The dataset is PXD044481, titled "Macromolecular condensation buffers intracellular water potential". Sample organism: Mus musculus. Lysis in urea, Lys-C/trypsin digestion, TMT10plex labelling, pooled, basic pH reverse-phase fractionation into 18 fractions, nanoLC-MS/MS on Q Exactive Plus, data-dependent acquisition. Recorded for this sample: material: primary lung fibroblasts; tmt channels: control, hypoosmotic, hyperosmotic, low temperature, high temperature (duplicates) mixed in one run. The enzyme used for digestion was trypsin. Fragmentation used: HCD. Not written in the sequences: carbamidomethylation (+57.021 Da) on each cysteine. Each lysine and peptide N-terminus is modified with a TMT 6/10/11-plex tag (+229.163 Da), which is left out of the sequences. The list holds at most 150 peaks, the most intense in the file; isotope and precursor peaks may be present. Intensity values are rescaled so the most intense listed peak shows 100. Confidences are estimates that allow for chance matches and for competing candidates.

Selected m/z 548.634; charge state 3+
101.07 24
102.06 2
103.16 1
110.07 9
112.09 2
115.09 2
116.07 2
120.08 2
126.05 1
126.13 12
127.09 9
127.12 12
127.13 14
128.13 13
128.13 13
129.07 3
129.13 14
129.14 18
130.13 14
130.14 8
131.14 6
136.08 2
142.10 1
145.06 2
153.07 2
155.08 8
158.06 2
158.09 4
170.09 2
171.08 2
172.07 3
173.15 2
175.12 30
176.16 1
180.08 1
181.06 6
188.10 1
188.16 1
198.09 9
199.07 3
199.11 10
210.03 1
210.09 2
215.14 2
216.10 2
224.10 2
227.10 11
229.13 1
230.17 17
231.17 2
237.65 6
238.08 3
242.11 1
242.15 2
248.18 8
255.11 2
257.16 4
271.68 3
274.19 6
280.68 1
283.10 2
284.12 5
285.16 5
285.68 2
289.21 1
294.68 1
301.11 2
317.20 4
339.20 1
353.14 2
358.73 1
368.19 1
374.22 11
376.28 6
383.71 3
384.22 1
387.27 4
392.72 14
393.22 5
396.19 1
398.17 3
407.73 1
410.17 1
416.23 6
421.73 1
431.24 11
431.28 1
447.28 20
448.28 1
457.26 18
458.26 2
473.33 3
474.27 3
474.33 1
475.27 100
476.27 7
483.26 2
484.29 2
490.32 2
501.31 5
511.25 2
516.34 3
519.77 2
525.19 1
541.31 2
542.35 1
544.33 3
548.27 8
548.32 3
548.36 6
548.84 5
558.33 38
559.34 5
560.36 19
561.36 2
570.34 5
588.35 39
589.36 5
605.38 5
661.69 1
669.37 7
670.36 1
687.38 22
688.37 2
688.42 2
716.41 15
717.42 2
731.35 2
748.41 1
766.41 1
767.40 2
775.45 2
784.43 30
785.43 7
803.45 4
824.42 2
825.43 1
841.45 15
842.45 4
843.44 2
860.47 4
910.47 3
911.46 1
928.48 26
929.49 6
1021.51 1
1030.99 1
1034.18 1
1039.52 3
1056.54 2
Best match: SGTIQSGPEGNLVR
Reliability: almost certain
Formula: C66[13C]4H119N20[15N]O24; Matched intensity: 82%; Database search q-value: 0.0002; Protein: Volume-regulated anion channel subunit LRRC8C (Lrrc8c, Q8R502); Protein positions: 196-209
Peak identities:
101.07: imm. Q
102.06: imm. E
112.09: imm. R-NH3
126.13: tag reporter
127.09: GP-CO internal
127.12: tag reporter
127.13: tag reporter
128.13: tag reporter
128.13: tag reporter
129.13: tag reporter
129.14: tag reporter
130.13: tag reporter
130.14: tag reporter
131.14: tag reporter
145.06: SG internal
155.08: GP internal
158.09: y1-NH3
172.07: GN internal
175.12: y1
188.10: QS-CO internal
198.09: QS-H2O internal
199.11: PE-CO internal
216.10: QS internal
224.10: SGP-H2O internal
227.10: PE internal
230.17: cleaved tag
231.17: cleaved tag isotope
242.11: SGP internal
242.15: IQ internal
257.16: y2-NH3
274.19: y2
283.10: EGN-H2O internal
284.12: GPE internal
285.16: GNL internal
289.21: a1
301.11: EGN internal
317.20: b1
374.22: b2
383.71: y7-H2O^2
387.27: y3
392.72: y7^2
393.22: y7^2 isotope
398.17: PEGN internal
447.28: a3
448.28: a3 isotope
457.26: b3-H2O
458.26: b3-H2O isotope
475.27: b3
476.27: b3 isotope
484.29: y4-NH3
501.31: y4
511.25: PEGNL internal
519.77: y10-H2O^2
541.31: y5-NH3
558.33: y5
559.34: y5 isotope
560.36: a4
561.36: a4 isotope
570.34: b4-H2O
588.35: b4
589.36: b4 isotope
669.37: y6-H2O
670.36: y6-H2O isotope
687.38: y6
688.42: a5
716.41: b5
717.42: b5 isotope
766.41: y7-H2O
767.40: y7-NH3
775.45: a6
784.43: y7
785.43: y7 isotope
803.45: b6
824.42: y8-NH3
825.43: y8-NH3 isotope
841.45: y8
842.45: y8 isotope
843.44: b7-NH3
860.47: b7
910.47: y9-H2O
911.46: y9-NH3
928.48: y9
929.49: y9 isotope
1039.52: y10-NH3
1056.54: y10